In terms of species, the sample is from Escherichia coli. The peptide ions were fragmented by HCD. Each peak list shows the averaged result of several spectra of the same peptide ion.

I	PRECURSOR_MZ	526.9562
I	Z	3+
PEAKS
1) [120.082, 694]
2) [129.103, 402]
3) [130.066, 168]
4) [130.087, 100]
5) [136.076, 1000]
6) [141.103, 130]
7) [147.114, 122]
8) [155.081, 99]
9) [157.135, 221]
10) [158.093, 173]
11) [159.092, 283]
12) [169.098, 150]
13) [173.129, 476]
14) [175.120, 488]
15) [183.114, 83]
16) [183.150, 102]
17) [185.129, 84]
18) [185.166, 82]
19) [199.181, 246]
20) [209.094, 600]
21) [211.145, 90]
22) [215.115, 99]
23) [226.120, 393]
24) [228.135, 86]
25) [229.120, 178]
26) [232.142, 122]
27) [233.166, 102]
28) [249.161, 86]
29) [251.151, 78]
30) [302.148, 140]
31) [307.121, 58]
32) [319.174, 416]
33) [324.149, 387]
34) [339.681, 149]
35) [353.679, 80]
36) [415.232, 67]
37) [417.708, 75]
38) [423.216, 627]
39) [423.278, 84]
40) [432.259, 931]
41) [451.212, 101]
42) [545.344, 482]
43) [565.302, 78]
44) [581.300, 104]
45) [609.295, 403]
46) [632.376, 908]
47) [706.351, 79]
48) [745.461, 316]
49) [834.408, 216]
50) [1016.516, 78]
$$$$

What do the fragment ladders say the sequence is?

In neutral form, the 3+ precursor at m/z 526.9562 has a mass of 1577.847 Da.

Take water plus a proton (19.018) as the start and read the y series from the C-terminus:
y1 175.120: +156.102 = R
y2 232.142: +57.022 = G
y3 319.174: +87.032 = S
y4 432.259: +113.085 = L/I
y5 545.344: +113.085 = L/I
y6 632.376: +87.032 = S
y7 745.461: +113.085 = L/I
The gap from the last y ion to the whole peptide (MH+) is 833.39, which corresponds to an open gap

b ladder, read from the N-terminal end, beginning with a proton (1.007):
b2 324.149: +323.142 = tentatively H + W, order unknown
b3 423.216: +99.067 = V
b4 609.295: +186.079 = W
b5 706.351: +97.056 = P
b6 834.408: +128.057 = Q

These singly charged ions give only part of the sequence: [gap 323.142]VWPQLSLLSGR. Mass does not tell L from I, so L stands for either.

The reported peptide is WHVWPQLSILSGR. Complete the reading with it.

The gap of 323.142 is WH, calculated 323.138.
The peptide's calculated mass is 1577.847 Da.

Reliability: 99%
Peak assignments:
175.120,y(1)
232.142,y(2)
319.174,y(3)
432.259,y(4)
545.344,y(5)
632.376,y(6)
745.461,y(7)
324.149,b(2)
423.216,b(3)
609.295,b(4)
706.351,b(5)
353.679,b(5) 2+
834.408,b(6)
417.708,b(6) 2+
158.093,y(1)-NH3
215.115,y(2)-NH3
302.148,y(3)-NH3
415.232,y(4)-NH3
1016.516,b(8)-H2O
565.302,b(9)-H2O 2+
581.300,a(4)
226.120,PQ internal
159.092,W immonium